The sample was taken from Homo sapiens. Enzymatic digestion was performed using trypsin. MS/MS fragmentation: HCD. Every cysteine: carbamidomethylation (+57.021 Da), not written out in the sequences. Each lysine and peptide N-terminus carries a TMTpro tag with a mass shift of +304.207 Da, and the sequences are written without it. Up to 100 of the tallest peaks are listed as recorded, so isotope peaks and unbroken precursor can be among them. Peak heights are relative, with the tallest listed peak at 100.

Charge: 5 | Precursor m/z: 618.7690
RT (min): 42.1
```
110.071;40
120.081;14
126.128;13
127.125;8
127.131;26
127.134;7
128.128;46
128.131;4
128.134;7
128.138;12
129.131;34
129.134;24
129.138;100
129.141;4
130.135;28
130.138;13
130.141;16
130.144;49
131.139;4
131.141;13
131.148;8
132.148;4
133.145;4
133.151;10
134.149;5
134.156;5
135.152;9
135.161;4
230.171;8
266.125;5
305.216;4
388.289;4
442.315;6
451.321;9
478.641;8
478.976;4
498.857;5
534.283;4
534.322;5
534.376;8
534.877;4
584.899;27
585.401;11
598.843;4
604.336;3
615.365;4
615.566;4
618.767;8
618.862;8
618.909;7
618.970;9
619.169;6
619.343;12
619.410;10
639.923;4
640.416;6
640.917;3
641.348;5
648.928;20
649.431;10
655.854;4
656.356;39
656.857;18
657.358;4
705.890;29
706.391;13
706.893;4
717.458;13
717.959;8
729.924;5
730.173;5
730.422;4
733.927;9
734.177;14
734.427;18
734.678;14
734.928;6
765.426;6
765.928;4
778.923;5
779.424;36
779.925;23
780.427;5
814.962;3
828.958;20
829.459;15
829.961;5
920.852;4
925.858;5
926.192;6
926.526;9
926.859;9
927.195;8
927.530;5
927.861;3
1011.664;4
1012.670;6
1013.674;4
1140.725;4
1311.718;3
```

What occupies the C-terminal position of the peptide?
Lysine (K)

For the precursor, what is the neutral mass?
Neutral mass = 5 × (m/z − 1.00728) = 3088.809 Da.

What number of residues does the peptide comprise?
The peptide has 16 residues.

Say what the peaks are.
y1 451.321, y2++ 442.315, y3++ 498.857, y4++ 534.376, y5++ 584.899, y6++ 648.928, y7++ 717.458, y7+++ 478.641, b2 534.283, b4++ 534.322, b5++ 598.843, b6++ 656.356, b7++ 705.890, b8++ 779.424, b9++ 828.958, b11+++ 641.348, y6-H2O++ 639.923, y6-NH3++ 640.416, p-NH3^5 615.365, p^5 618.767, int. HQ 266.125, Imm-H 110.071, Imm-F 120.081, whole tag 305.216, tag reporter 126.128, tag reporter 127.125, tag reporter 127.131, tag reporter 127.134, tag reporter 128.128, tag reporter 128.131, tag reporter 128.134, tag reporter 128.138, tag reporter 129.131, tag reporter 129.134, tag reporter 129.138, tag reporter 129.141, tag reporter 130.135, tag reporter 130.138, tag reporter 130.141, tag reporter 130.144, tag reporter 131.139, tag reporter 131.141, tag reporter 131.148, tag reporter 132.148, tag reporter 133.145, tag reporter 133.151, tag reporter 134.149, tag reporter 134.156, tag reporter 135.152, tag reporter 135.161, y7+++ isotope 478.976, y4++ isotope 534.877, y5++ isotope 585.401, p-NH3^5 isotope 615.566, p^5 isotope 618.970, p^5 2nd isotope 619.169, y6-NH3++ isotope 640.917, y6++ isotope 649.431, b6++ isotope 656.857, b6++ 2nd isotope 657.358, b7++ isotope 706.391, b7++ 2nd isotope 706.893, y7++ isotope 717.959, b8++ isotope 779.925, b8++ 2nd isotope 780.427, b9++ isotope 829.459, b9++ 2nd isotope 829.961

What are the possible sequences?
NDTKEDVFVHQTAIKK (confidence 99%)